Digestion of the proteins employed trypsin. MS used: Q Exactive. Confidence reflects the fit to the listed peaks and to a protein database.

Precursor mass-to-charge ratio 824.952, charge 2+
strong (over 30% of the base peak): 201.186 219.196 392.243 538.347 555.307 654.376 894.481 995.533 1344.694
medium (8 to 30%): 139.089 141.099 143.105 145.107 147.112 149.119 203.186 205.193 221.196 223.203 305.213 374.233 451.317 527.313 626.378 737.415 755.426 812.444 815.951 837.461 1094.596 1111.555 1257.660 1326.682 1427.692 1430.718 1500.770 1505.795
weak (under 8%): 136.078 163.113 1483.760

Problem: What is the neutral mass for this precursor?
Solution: 1647.889 Da. Working: subtract the proton mass 1.00728 from the m/z, then multiply by 2.

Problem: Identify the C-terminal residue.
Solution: The residue is lysine (K).

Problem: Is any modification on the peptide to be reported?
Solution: Yes, record an iTRAQ 8-plex tag on the N-terminus and an iTRAQ 8-plex tag on K10.

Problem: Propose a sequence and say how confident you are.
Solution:
1. [+304.2054]-SYVTGPSDSK[+304.2054] (confidence 0.99)

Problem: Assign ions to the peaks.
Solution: cleaved tag = 305.213, b(1)+ = 392.243, y(1)+ = 451.317, a(2)+ = 527.313, y(2)+ = 538.347, b(2)+ = 555.307, a(3)+ = 626.378, b(3)+ = 654.376, b(4)-H2O+ = 737.415, b(4)+ = 755.426, b(5)+ = 812.444, p-H2O++ = 815.951, y(5)+ = 837.461, y(6)+ = 894.481, y(7)+ = 995.533, y(8)+ = 1094.596, b(8)+ = 1111.555, y(9)+ = 1257.660

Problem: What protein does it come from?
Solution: Putative alpha/Beta hydrolase (Lalb_Chr15g0087301, A0A6A4P7W8, Lupinus albus), residues 31 to 40; the same sequence is also encoded elsewhere (other genes: 1).

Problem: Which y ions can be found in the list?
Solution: y1, y2, y5, y6, y7, y8 and y9.

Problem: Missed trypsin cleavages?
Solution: Missed sites: 0.

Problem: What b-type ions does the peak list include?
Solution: b1, b2, b3, b4, b5 and b8.